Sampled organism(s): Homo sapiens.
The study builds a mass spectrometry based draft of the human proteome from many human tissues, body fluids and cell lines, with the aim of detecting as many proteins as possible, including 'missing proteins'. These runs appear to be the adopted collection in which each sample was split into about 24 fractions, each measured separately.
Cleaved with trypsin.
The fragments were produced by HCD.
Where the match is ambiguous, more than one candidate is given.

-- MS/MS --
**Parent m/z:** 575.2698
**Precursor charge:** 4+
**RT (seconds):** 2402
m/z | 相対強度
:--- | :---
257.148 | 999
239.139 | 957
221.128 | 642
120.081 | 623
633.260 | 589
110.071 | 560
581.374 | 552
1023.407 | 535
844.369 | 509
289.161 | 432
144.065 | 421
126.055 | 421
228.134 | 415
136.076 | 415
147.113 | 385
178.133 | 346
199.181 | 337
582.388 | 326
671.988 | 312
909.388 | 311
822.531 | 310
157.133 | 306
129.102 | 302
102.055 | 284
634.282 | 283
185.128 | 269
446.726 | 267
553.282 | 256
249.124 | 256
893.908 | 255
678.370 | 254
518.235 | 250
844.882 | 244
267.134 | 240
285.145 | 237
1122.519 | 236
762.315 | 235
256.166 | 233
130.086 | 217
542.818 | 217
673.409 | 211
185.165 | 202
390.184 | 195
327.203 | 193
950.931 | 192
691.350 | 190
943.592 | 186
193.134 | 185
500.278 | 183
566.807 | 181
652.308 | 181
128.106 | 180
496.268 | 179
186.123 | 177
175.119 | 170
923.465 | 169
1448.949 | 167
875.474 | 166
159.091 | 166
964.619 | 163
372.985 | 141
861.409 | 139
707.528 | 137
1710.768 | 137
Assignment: (ac)-EIINVGHSFHVNFEDNDNR
Certainty: 99%
Modified residues: acetylation on the N-terminus
Theoretical neutral mass: 2297.0461 Da
Share of listed intensity explained: 41%
Species: Homo sapiens
Residues whose order the peaks leave open: E1-I2, G6-S8, F9-V11, N16-D17
Assigned peaks: 175.119 = y1; 289.161 = y2; 518.235 = y4; 633.260 = y5; 762.315 = y6; 909.388 = y7; 1023.407 = y8; 844.369 = y14++; 893.908 = y15++; 950.931 = y16++; 634.282 = y16+++; 671.988 = y17+++; 285.145 = b2; 446.726 = b8++; 267.134 = b2-H2O; 144.065 = a1; 257.148 = a2; 327.203 = int INV; 102.055 = imm(E); 110.071 = imm(H); 120.081 = imm(F)